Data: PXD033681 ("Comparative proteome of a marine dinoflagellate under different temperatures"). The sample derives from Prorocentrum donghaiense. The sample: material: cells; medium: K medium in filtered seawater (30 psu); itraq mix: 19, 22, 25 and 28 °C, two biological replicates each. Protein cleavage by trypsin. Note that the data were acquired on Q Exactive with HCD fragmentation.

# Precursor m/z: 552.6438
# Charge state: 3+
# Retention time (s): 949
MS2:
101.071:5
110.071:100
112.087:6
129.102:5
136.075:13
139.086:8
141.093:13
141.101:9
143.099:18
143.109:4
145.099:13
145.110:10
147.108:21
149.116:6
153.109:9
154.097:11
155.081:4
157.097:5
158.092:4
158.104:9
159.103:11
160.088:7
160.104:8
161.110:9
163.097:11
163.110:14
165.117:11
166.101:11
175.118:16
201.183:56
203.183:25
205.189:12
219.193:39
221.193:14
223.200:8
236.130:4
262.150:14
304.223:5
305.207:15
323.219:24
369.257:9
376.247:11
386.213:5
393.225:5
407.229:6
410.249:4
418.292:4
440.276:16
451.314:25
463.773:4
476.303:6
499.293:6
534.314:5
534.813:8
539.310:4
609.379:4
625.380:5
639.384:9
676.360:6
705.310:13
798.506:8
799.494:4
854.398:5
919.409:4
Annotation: 175.118 (y1 +R) | 386.213 (y4 +GPG) | 705.310 (y7 +GMM) | 919.409 (y9 +VN(deam)) | 369.257 (b1 2+ +(itraq8)-K(itraq8)) | 476.303 (b3 2+ +VN(deam)) | 158.092 (y1-NH3) | 112.087 (imm(R-NH3))
Top candidate: (itraq8)-K(itraq8)VN(deam)GMMGPGR, 0.40